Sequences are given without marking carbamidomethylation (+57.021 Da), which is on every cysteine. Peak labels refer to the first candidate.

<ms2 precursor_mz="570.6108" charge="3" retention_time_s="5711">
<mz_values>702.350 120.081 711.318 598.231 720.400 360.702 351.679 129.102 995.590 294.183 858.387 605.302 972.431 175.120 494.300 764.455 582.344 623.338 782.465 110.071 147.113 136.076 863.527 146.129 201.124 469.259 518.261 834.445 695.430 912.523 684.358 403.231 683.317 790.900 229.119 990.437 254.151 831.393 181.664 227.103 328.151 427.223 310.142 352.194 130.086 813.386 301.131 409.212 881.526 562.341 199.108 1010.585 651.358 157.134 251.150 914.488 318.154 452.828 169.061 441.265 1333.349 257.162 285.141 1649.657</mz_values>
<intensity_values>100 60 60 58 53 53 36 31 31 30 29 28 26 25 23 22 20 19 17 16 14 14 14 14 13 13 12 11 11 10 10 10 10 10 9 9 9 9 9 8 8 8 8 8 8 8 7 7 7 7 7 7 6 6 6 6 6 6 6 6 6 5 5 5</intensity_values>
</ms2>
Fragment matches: 147.113: y1, 294.183: y2, 494.300: y4, 623.338: y5, 720.400: y6, 360.702: y6^2, 834.445: y7, 790.900: y13^2, 990.437: b8, 129.102: y1-H2O, 130.086: y1-NH3, 409.212: y7-NH3^2, 169.061: b2-H2O, 598.231: b5-H2O, 711.318: b6-H2O, 858.387: b7-H2O, 972.431: b8-H2O, 199.108: internal-PE-CO, 201.124: internal-TV, 227.103: internal-PE, 251.150: internal-HL, 301.131: internal-YH, 310.142: internal-PET-H2O, 328.151: internal-PET, 427.223: internal-PETV, 110.071: imm. H, 120.081: imm. F, 136.076: imm. Y
Shortlist:
- EGEYHLFNPETVFK [0.99]
Modifications: none | Precursor error: +0.5 ppm | Matched intensity: 54% | Cleavages seen: 7 of 13 | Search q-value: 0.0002 | From protein: Glutamate synthase [NADPH] large chain (gltB, P96218) | Location: 815-828 | Precursor neutral mass: 1708.811 Da

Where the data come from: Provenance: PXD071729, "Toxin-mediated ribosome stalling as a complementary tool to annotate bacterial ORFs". Species of origin: Mycobacterium tuberculosis H37Rv. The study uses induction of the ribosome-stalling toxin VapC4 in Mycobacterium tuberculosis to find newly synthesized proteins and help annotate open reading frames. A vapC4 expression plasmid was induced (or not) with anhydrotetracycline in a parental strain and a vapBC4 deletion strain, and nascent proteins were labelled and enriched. The protease used was trypsin. The experiment used Orbitrap Eclipse as its mass spectrometer.